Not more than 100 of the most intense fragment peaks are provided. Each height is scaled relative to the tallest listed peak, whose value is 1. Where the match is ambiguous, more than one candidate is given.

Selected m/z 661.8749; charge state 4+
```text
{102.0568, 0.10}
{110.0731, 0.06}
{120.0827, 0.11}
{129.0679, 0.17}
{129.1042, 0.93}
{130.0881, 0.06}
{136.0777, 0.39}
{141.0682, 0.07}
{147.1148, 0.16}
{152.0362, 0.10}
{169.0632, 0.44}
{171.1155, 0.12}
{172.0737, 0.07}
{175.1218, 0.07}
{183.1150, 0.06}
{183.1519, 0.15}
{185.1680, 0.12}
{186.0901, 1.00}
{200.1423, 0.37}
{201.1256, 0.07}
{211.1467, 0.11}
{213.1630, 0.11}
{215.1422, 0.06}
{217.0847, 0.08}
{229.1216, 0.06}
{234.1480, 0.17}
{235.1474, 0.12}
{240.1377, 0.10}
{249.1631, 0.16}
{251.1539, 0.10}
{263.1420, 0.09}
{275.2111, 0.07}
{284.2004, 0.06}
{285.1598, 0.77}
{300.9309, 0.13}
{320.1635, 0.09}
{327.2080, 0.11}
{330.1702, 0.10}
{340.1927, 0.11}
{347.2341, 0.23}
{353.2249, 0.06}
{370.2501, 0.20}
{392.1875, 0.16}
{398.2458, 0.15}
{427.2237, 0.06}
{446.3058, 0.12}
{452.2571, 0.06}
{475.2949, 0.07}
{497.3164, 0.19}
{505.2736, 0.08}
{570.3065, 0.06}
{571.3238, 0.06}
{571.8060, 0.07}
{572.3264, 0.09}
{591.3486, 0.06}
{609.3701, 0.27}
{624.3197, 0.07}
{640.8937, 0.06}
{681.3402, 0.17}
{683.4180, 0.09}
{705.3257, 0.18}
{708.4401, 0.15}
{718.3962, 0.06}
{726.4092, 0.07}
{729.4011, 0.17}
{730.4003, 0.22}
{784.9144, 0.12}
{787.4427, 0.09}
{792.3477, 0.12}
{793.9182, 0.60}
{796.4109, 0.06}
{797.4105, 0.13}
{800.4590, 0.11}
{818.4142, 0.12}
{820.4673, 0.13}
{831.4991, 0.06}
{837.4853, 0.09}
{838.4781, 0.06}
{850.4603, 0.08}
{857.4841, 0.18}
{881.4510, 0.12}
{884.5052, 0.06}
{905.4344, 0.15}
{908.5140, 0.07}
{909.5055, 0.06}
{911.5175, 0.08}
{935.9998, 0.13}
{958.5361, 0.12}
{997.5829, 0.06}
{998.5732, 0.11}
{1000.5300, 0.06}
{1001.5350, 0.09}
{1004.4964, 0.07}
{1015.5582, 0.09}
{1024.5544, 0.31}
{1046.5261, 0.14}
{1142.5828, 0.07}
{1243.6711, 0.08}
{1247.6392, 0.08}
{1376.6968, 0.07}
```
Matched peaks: 147.11 -> y1 +K; 234.15 -> y2 +S; 347.23 -> y3 +L; 446.31 -> y4 +V; 609.37 -> y5 +Y; 708.44 -> y6 +V; 837.49 -> y7 +E; 908.51 -> y8 +A; 1243.67 -> y11 +SFT; 1024.55 -> y19++; 787.44 -> y22+++ +LAK; 820.47 -> y23+++ +V; 186.09 -> b2 +GQ; 285.16 -> b3 +V; 398.25 -> b4 +L; 129.10 -> y1-H2O; 130.09 -> y1-NH3; 215.14 -> y4-NH3++; 570.31 -> y10-NH3++; 169.06 -> b2-NH3; 452.26 -> b5-NH3; 370.25 -> a4; 284.20 -> internal VLA; 320.16 -> internal FTA; 392.19 -> internal EVY; 475.29 -> internal VYVL; 102.06 -> imm. E; 110.07 -> imm. H; 120.08 -> imm. F; 136.08 -> imm. Y
Likeliest peptide: GQVLAKPGTITPHTSFTAEVYVLSK (0.99)
Elemental formula: C121H194N30O36; Matched intensity: 46%; Protein: Elongation factor Tu (tuf, A0A1D2KGU1); Neutral mass: 2643.470 Da

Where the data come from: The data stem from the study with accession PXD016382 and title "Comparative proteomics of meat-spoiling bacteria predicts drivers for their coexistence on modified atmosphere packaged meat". The sample: material: bacterial cells; medium: meat simulation medium; time: exponential growth phase. Digest: trypsin. Peptides were fragmented with HCD and the spectra were recorded on Q Exactive HF-X.